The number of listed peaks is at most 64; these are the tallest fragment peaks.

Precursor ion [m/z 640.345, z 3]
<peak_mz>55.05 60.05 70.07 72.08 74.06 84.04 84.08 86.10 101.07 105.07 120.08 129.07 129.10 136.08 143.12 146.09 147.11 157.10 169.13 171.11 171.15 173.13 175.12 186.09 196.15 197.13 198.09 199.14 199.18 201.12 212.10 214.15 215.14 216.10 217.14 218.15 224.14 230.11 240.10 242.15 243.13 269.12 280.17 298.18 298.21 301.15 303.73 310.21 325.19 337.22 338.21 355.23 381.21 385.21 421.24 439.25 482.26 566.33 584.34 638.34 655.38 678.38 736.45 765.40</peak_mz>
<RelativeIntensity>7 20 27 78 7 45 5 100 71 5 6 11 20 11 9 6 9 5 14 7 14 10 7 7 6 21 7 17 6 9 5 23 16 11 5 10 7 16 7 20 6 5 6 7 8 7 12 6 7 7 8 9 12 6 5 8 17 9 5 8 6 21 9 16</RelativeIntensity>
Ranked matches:
1) QIITQASQQGVSPVTYAK, very strong
PTMs: none; Formula: C84H139N23O28; Backbone bonds with an ion: 10 of 17; Neutral mass: 1918.013 Da
Ion assignments:
* 60.05 = immonium S
* 70.07 = immonium P
* 72.08 = immonium V
* 74.06 = y1++
* 84.04 = immonium Q-NH3
* 84.08 = immonium K-NH3
* 86.10 = immonium L/I
* 101.07 = a1
* 129.10 = y1-H2O
* 136.08 = immonium Y
* 147.11 = y1
* 157.10 = internal GV
* 169.13 = internal PV-CO
* 186.09 = internal QG
* 197.13 = internal PV
* 198.09 = internal SQ-H2O
* 201.12 = y2-NH3
* 212.10 = internal TQ-H2O
* 214.15 = a2
* 215.14 = internal IT
* 216.10 = internal SQ
* 218.15 = y2
* 224.14 = b2-H2O
* 230.11 = internal TQ
* 242.15 = b2
* 280.17 = internal PVT-H2O
* 298.18 = internal PVT
* 301.15 = internal TQA
* 337.22 = b3-H2O
* 338.21 = b3-NH3
* 355.23 = b3
* 381.21 = y3
* 385.21 = internal SPVT
* 439.25 = b4-NH3
* 482.26 = y4
* 566.33 = b5-H2O
* 584.34 = b5
* 638.34 = b6-NH3
* 655.38 = b6
* 678.38 = y6
* 765.40 = y7

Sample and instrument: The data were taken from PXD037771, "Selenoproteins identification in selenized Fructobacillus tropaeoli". Origin (species): Fructobacillus tropaeoli. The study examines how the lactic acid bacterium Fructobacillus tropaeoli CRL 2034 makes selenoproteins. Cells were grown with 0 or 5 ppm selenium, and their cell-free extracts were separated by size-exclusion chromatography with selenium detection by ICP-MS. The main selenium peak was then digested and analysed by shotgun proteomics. Experimental condition: strain: CRL 2034; material: cell-free extract; medium: MRSf; time: 24 h growth; extract: size-exclusion chromatography selenium peak fraction, trypsin digest. Cleaved with trypsin. Acquisition: HCD on Q Exactive HF.